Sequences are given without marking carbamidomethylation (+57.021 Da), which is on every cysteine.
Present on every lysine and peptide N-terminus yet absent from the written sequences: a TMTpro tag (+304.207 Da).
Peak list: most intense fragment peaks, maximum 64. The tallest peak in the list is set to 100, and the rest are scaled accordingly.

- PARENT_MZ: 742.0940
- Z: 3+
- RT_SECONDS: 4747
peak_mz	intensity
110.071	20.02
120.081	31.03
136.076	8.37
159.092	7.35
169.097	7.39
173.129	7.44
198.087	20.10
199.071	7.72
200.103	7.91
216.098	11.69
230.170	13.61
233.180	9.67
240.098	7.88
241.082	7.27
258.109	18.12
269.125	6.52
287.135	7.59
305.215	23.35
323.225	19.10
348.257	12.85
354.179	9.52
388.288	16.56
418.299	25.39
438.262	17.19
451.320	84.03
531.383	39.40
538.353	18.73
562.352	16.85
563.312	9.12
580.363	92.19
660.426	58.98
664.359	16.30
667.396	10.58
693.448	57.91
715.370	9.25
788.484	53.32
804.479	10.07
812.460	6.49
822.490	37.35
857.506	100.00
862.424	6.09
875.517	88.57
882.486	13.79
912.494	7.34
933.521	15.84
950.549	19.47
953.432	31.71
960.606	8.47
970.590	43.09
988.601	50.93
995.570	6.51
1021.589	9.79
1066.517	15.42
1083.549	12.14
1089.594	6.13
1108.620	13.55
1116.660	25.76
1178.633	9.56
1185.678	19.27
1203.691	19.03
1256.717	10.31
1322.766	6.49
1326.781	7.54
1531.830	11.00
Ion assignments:
y1 +K: 451.320
y2 +E: 580.363
y3 +I: 693.448
y4 +E: 822.490
y5 +Q: 950.549
y6 +A: 1021.589
y7 +S: 1108.620
b1 +L: 418.299
b2 +L: 531.383
b3 +E: 660.426
b4 +Q: 788.484
b5 +S: 875.517
b6 +I: 988.601
b7 +Q: 1116.660
b8 +S: 1203.691
b11 +AQE: 1531.830
y2-H2O: 562.352
y4-H2O: 804.479
y5-NH3: 933.521
b5-H2O: 857.506
b6-H2O: 970.590
b8-H2O: 1185.678
b9-H2O: 1256.717
a6: 960.606
int. QS-H2O: 198.087
int. AQ: 200.103
int. QS: 216.098
int. EQ-H2O: 240.098
int. EQ: 258.109
int. QSA-H2O: 269.125
int. QSA: 287.135
whole tag: 305.215
Peptide: LLEQSIQSAQEIEK
Posterior probability: 0.99
Competing matches: none close
Monoisotopic mass: 2223.2608 Da; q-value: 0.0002; Source protein: Dystrophin (Dmd, P11530); Measured neutral mass: 2223.260 Da

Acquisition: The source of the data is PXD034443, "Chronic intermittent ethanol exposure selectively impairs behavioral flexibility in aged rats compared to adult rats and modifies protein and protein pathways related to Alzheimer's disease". Sample: Rattus norvegicus. Conditions of this sample: material: hippocampus; time: aged (70 weeks old at start); tmt mix: ethanol gavage and water gavage rats; fraction: 1. Protease for the digest: trypsin. The instrument used was Q Exactive HF.